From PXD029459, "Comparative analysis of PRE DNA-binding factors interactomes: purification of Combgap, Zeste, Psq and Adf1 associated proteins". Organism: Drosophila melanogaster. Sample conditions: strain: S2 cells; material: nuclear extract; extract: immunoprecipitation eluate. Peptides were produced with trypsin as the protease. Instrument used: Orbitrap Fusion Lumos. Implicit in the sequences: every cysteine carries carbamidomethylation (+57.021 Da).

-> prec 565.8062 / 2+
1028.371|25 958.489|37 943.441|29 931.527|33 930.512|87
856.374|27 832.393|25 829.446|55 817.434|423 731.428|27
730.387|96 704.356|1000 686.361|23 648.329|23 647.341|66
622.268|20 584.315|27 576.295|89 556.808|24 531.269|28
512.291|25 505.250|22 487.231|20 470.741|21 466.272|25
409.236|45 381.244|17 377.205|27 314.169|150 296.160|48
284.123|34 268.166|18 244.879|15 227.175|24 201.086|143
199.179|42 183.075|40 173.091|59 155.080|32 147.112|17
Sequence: EALLGAAQTEK
How sure: 99%
Could also be: none
Mods: none; Monoisotopic mass: 1129.5979 Da; Error: -0.0 ppm; Bond coverage: 8 of 10; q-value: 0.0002; Source protein: Rho GDP-dissociation inhibitor 3 (RhoGDI, Q9VW59); Taxon: Drosophila melanogaster; Neutral mass: 1129.598 Da
Fragment annotation:
ion	m/z
y7	704.356
y8	817.434
b3	314.169
b2	201.086
y5	576.295
y9	930.512
y6	647.341
a2	173.091
b3-H2O	296.160
b4-H2O	409.236
internal LL-CO	199.179
b2-H2O	183.075
y3	377.205
b5-H2O	466.272
internal LL	227.175
precursor-H2O²⁺	556.808
y4	505.250
y1	147.112